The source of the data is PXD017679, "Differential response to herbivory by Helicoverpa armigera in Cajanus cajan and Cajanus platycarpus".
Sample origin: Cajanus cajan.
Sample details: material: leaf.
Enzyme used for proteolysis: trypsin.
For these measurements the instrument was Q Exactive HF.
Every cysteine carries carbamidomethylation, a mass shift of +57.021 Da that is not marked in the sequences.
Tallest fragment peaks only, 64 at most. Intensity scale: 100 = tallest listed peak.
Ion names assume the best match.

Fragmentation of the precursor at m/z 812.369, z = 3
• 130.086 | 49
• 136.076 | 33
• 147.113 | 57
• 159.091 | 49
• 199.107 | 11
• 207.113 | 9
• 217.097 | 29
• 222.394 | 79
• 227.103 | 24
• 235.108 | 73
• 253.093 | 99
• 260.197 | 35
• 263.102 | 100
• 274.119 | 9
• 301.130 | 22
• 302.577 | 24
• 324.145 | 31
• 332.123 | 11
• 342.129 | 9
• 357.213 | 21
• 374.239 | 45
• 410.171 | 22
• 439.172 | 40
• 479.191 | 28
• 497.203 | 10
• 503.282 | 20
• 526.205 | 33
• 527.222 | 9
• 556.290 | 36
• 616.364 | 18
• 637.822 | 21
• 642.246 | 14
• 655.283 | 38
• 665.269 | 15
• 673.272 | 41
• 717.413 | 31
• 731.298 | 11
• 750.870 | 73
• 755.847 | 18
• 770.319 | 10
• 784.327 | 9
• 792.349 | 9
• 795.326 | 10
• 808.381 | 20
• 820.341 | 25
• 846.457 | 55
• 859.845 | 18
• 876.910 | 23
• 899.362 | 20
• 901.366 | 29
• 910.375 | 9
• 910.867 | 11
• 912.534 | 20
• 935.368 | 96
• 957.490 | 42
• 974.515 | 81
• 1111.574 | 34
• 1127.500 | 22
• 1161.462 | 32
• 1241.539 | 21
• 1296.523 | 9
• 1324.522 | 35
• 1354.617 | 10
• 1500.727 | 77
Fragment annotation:
b2 263.102
internal HD 253.093
b7 935.368
y8 974.515
y12 1500.727
a2 235.108
y12^2 750.870
y1 147.113
y7 846.457
W immonium 159.091
y1-NH3 130.086
y3 374.239
y8-NH3 957.490
internal WHD 439.172
internal PEYHQ 655.283
y9^2 556.290
b10 1324.522
y2 260.197
y9 1111.574
internal SWHD 526.205
Y immonium 136.076
b9 1161.462
y6 717.413
internal WH 324.145
b14-H2O^2 901.366
b4-H2O 479.191
b6 820.341
internal PE 227.103
y14^2 876.910
internal YH 301.130
b3 410.171
y3-NH3 357.213
y10^2 637.822
y4 503.282
y13^2 808.381
y5 616.364
b13^2 859.845
b5-H2O 665.269
internal PE-CO 199.107
b11^2 731.298
b12^2 795.326
b4 497.203
internal PEYH 527.222
a10 1296.523
internal PEYHQE 784.327
internal SW 274.119
internal DPE 342.129
b14^2 910.375
a6 792.349
What it could be:
* FDFSWHDPEYHQETLENLK - 0.99
Calculated mass: 2434.0866 Da | Intensity explained: 83% | Backbone bonds with an ion: 16 of 18 | Source protein: Pyruvate kinase (KK1_006424, A0A151U359) | Protein positions: 59-77